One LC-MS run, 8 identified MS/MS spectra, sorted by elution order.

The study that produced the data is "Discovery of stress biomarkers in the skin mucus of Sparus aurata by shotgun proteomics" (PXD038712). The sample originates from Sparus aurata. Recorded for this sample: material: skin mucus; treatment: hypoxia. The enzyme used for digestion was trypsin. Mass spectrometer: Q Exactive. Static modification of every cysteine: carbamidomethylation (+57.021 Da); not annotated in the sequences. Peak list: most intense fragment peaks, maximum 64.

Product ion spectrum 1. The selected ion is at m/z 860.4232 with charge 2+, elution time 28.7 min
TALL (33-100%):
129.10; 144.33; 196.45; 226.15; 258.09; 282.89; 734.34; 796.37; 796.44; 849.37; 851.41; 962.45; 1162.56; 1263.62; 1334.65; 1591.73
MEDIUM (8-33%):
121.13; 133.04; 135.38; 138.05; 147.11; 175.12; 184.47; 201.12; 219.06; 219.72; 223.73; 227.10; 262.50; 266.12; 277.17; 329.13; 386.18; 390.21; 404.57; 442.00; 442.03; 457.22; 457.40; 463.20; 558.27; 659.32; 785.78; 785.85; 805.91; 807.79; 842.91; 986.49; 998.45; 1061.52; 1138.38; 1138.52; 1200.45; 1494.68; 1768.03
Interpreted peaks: {"y1 +R": 175.12, "y3 +QS": 390.21, "y6 +TNE": 734.34, "y7 +D": 849.37, "y8 +L": 962.45, "y9 +V": 1061.52, "y10 +T": 1162.56, "y11 +T": 1263.62, "y12 +A": 1334.65, "y13 +C": 1494.68, "y14 +P": 1591.73, "y14^2": 796.37, "b2 +KP": 226.15, "b3 +C": 386.18, "b4 +A": 457.22, "b5 +T": 558.27, "b6 +T": 659.32, "b9 +VLD": 986.49, "precursor-H2O^2": 851.41, "int(TV)": 201.12, "int(PC)": 258.09, "int(PCA)": 329.13, "imm. C(cam)": 133.04}
Assignment: KPCATTVLDTNEQSR, confident, 99%
Calculated mass: 1718.8257 Da
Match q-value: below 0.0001
From protein: Complement component C9 (c9, A0A671XHX8)
Neutral mass: 1718.832 Da

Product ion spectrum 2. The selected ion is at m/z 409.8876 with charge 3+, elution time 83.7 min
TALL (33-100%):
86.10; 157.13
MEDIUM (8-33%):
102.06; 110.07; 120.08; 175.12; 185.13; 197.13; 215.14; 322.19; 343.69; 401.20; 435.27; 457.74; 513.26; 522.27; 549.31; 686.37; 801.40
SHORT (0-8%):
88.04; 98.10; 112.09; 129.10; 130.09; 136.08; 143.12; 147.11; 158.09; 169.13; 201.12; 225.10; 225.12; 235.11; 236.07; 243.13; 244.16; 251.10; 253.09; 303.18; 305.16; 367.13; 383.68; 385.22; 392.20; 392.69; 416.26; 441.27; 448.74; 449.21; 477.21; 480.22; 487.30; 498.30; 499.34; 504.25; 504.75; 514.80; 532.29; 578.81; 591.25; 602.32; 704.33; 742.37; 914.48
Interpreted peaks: {"y1 +R": 175.12, "y2 +F": 322.19, "y3 +L": 435.27, "y4 +N": 549.31, "y5 +H": 686.37, "y5^2": 343.69, "y6 +D": 801.40, "y6^2": 401.20, "y7 +L": 914.48, "y7^2": 457.74, "y8^2 +E": 522.27, "y9^2 +L": 578.81, "b2 +AL": 185.13, "y1-NH3": 158.09, "y2-NH3": 305.16, "y4-NH3": 532.29, "y6-H2O^2": 392.20, "y6-NH3^2": 392.69, "y7-H2O^2": 448.74, "y8-H2O^2": 513.26, "a2": 157.13, "int(LE-CO)": 215.14, "int(DH-CO)": 225.10, "int(LE-H2O)": 225.12, "int(LE)": 243.13, "int(DH)": 253.09, "int(DHN)": 367.13, "int(LDHN)": 480.22, "imm. L/I": 86.10, "imm. D": 88.04, "imm. E": 102.06, "imm. H": 110.07, "imm. R-NH3": 112.09, "imm. F": 120.08}
Assignment: ALELDHNLFR, confident, 99%
Calculated mass: 1226.6408 Da
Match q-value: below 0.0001
From protein: Myosin-10-like (myh14, A0A671X9Y8)
Neutral mass: 1226.641 Da

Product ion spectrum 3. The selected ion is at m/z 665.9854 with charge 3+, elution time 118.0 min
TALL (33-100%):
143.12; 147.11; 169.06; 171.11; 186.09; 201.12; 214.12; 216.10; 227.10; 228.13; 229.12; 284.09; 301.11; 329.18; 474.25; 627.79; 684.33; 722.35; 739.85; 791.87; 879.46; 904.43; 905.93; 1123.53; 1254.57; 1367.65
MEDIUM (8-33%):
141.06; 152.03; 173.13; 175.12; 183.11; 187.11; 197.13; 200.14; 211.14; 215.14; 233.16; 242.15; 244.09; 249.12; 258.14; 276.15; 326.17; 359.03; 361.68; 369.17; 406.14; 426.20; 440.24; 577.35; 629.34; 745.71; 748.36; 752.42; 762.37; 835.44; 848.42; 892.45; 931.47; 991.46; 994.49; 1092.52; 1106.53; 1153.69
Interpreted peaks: {"y1 +K": 147.11, "y2 +E": 276.15, "y7": 879.46, "y7^2": 440.24, "y8 +D": 994.49, "y9 +E": 1123.53, "y10 +M": 1254.57, "y10^2": 627.79, "y11 +I": 1367.65, "y11^2": 684.33, "y12^2 +Q": 748.36, "y13^2 +S": 791.87, "y14^2 +L": 848.42, "y15^2 +D": 905.93, "b2 +GQ": 186.09, "b3 +D": 301.11, "y2-H2O": 258.14, "y12-NH3^2": 739.85, "b2-NH3": 169.06, "b3-NH3": 284.09, "int(LS-CO)": 173.13, "int(LS-H2O)": 183.11, "int(LS)": 201.12, "int(SQ)": 216.10, "int(DL)": 229.12, "int(QI)": 242.15, "int(QD)": 244.09, "int(LSQ)": 329.18}
Assignment: GQDLSQIMEDVRANYEK, confident, 99%
Calculated mass: 1994.9368 Da
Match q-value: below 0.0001
From protein: Keratin 18b (LOC115584132, A0A671XAV3)
Neutral mass: 1994.934 Da

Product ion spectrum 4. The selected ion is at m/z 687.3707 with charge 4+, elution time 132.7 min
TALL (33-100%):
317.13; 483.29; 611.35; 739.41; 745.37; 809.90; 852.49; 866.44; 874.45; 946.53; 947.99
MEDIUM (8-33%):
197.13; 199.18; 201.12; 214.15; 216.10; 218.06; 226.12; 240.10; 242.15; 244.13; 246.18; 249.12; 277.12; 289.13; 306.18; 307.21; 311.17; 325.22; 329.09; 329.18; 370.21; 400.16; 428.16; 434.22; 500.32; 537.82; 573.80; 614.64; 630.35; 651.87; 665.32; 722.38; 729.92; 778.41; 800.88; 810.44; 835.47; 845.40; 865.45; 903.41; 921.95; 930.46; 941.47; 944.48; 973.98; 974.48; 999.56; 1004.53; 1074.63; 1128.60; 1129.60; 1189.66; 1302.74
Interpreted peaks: {"y2 +VK": 246.18, "y8": 946.53, "y9 +K": 1074.63, "y9^2": 537.82, "y10 +D": 1189.66, "y11 +L": 1302.74, "y11^2": 651.87, "y13^2 +GV": 729.92, "y15^2 +EC": 874.45, "y16^2 +F": 947.99, "y17^2 +L": 1004.53, "b3 +KPV": 325.22, "b5 +SA": 483.29, "b5^2": 242.15, "b6 +Q": 611.35, "b6^2": 306.18, "b7 +Q": 739.41, "b7^2": 370.21, "b8 +L": 852.49, "b9 +F": 999.56, "b10 +E": 1128.60, "y15-H2O^2": 865.45, "b3-H2O": 307.21, "b7-NH3": 722.38, "b8-NH3": 835.47, "int(PV)": 197.13, "int(CG)": 218.06, "int(DK)": 244.13, "int(TF)": 249.12, "int(FE)": 277.12, "int(CGV)": 317.13, "b10 13C": 1129.60}
Assignment: KPVSAQQLFECGVLDKPTFNQLVK, confident, 99%
Calculated mass: 2745.4524 Da
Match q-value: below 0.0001
From protein: Desmoplakin b (LOC115591463, A0A671W225)
Neutral mass: 2745.454 Da

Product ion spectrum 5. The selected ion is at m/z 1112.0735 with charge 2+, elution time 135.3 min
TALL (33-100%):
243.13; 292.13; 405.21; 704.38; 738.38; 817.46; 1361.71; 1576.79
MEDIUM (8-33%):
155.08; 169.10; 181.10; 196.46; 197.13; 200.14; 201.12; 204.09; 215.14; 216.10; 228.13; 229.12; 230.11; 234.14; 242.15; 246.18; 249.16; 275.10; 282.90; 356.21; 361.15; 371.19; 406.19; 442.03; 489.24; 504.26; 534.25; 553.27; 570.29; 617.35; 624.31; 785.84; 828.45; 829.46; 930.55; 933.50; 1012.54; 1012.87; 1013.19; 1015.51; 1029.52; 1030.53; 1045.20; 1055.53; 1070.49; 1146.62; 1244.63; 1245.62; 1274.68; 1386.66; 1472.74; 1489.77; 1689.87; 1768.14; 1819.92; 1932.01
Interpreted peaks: {"y2 +VK": 246.18, "y4 +EE": 504.26, "y5 +I": 617.35, "y6 +S": 704.38, "y7 +L": 817.46, "y8 +L": 930.55, "y10 +DT": 1146.62, "y11 +Q": 1274.68, "y12 +S": 1361.71, "y13 +Q": 1489.77, "y14 +S": 1576.79, "y17 +LEL": 1932.01, "y18^2 +Q": 1030.53, "b2 +YQ": 292.13, "b3 +L": 405.21, "b4 +E": 534.25, "y13-NH3": 1472.74, "b2-NH3": 275.10, "int(TL-H2O)": 197.13, "int(LS)": 201.12, "int(TL)": 215.14, "int(SQ)": 216.10, "int(EV)": 229.12, "int(QL)": 242.15, "int(LE)": 243.13, "int(LEL)": 356.21, "int(QLE)": 371.19}
Assignment: YQLELSQSQDTLLSIEEVK, confident, 99%
Calculated mass: 2222.1318 Da
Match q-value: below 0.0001
From protein: Desmoplakin b (LOC115591463, A0A671W225)
Neutral mass: 2222.132 Da

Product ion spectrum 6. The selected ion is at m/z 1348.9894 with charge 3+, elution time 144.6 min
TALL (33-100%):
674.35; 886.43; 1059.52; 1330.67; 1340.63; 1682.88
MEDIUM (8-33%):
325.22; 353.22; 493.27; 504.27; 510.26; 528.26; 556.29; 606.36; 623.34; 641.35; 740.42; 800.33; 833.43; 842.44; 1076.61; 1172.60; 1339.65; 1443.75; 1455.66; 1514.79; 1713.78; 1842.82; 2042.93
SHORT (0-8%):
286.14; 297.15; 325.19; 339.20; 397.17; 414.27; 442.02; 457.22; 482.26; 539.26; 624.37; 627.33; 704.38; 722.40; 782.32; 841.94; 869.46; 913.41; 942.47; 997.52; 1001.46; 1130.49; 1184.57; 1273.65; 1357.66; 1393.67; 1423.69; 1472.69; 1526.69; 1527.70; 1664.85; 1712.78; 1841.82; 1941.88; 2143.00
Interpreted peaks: {"y4": 504.27, "y6 +TV": 704.38, "y7 +E": 833.43, "y9 +PE": 1059.52, "y10 +I": 1172.60, "y11 +T": 1273.65, "y12 +G": 1330.67, "y13 +I": 1443.75, "y14 +A": 1514.79, "y16 +PA": 1682.88, "y16^2": 841.94, "b5": 528.26, "b6 +L": 641.35, "b7 +V": 740.42, "b8 +E": 869.46, "b9 +Q": 997.52, "b12 +CTV": 1357.66, "b13 +D": 1472.69, "y16-H2O": 1664.85, "b4-H2O": 397.17, "b5-H2O": 510.26, "b6-H2O": 623.34, "b7-H2O": 722.40, "b12-H2O": 1339.65, "b12-NH3": 1340.63, "b13-NH3": 1455.66, "int(LDG)": 286.14, "int(VPAA)": 339.20, "int(PAAI)": 353.22, "y16^2 13C": 842.44}
Assignment: ELDGLLVEQCTVDTDTTTGQSVPAAIGTIPEETVEDIK, fairly confident, 90%
Calculated mass: 4043.9620 Da
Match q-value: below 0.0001
From protein: Actin-related protein 10 (ACTR10, A0A671YPC3)
Neutral mass: 4043.946 Da
Probable second peptide in the scan: VWGNVVTVEWADPIEDPDPEVMAK/2 at m/z 1348.66, with b4 457.22, b5 556.29, y6 674.35, y8 886.43, y9 1001.46, y15 1712.78, y16 1841.82

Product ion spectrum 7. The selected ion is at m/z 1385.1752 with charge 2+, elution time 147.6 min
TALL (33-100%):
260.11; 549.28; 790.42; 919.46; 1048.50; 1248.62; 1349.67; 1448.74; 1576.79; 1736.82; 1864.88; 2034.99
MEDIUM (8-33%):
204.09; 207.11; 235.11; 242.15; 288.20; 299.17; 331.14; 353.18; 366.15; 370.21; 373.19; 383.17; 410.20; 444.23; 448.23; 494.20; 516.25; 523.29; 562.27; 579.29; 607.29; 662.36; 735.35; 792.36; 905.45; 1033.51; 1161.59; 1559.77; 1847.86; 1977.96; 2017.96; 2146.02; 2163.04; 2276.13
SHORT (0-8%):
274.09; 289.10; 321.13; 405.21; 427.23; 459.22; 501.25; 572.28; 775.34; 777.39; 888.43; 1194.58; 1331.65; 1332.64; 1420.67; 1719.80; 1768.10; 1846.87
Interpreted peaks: {"y2 +LR": 288.20, "y3 +C": 448.23, "y4 +T": 549.28, "y5 +L": 662.36, "y6 +Q": 790.42, "y7 +E": 919.46, "y8 +E": 1048.50, "y9 +L": 1161.59, "y10 +S": 1248.62, "y11 +T": 1349.67, "y12 +V": 1448.74, "y13 +Q": 1576.79, "y14 +C": 1736.82, "y15 +Q": 1864.88, "y16 +L": 1977.96, "y17 +G": 2034.99, "y18 +Q": 2163.04, "y19 +L": 2276.13, "b2 +YA": 235.11, "b3 +M": 366.15, "b4 +Q": 494.20, "b5 +L": 607.29, "b6 +Q": 735.35, "b7 +G": 792.36, "b8 +L": 905.45, "b9 +Q": 1033.51, "b12 +CQV": 1420.67, "y11-H2O": 1331.65, "y11-NH3": 1332.64, "y13-NH3": 1559.77, "y14-NH3": 1719.80, "y15-H2O": 1846.87, "y15-NH3": 1847.86, "y17-NH3": 2017.96, "y18-NH3": 2146.02, "b7-NH3": 775.34, "b8-NH3": 888.43, "a2": 207.11, "a5": 579.29, "int(QL)": 242.15, "int(MQ)": 260.11, "int(QC)": 289.10, "int(LQG)": 299.17, "int(AMQ)": 331.14, "int(QLQ)": 370.21, "int(MQL)": 373.19, "int(QLQG)": 427.23, "int(AMQL)": 444.23, "int(MQLQ)": 501.25}
Assignment: YAMQLQGLQCQVTSLEEQLTCLR, confident, 99%
Calculated mass: 2768.3296 Da
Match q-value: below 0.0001
From protein: Keratin 15 (krt94, A0A671TYG0)
Neutral mass: 2768.336 Da

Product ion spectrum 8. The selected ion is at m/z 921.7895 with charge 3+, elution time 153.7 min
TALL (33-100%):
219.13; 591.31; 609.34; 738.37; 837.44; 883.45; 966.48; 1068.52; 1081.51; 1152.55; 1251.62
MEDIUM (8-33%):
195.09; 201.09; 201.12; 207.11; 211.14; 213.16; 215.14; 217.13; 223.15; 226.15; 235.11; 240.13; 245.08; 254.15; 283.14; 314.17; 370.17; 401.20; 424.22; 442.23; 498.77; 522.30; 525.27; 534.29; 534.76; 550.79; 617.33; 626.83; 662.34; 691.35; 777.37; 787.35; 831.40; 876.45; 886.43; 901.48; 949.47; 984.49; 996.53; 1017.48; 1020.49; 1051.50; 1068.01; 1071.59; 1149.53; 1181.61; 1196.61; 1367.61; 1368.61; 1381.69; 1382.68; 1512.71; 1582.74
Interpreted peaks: {"y2 +SL": 219.13, "y4 +RF": 522.30, "y5 +S": 609.34, "y6 +E": 738.37, "y7 +V": 837.44, "y8 +E": 966.48, "y9 +D": 1081.51, "y10 +A": 1152.55, "y11 +V": 1251.62, "y14 +AEM": 1582.74, "b3 +NAP": 283.14, "b4 +S": 370.17, "b12": 1068.52, "b13 +I": 1181.61, "b15 +AE": 1381.69, "y2-H2O": 201.12, "b12-NH3": 1051.50, "int(AE)": 201.09, "int(FS-CO)": 207.11, "int(FS)": 235.11, "int(PAA)": 240.13, "int(DE)": 245.08, "int(IAE)": 314.17, "int(PSPAA)": 424.22, "int(PSPAAT)": 525.27, "b15 13C": 1382.68}
Assignment: NAPSPAATSSLAIAEMVADEVESRFSL, confident, 99%
Calculated mass: 2762.3433 Da
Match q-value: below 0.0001
From protein: L-2-hydroxyglutarate dehydrogenase, mitochondrial (L2HGDH, A0A671X3U8)
Neutral mass: 2762.347 Da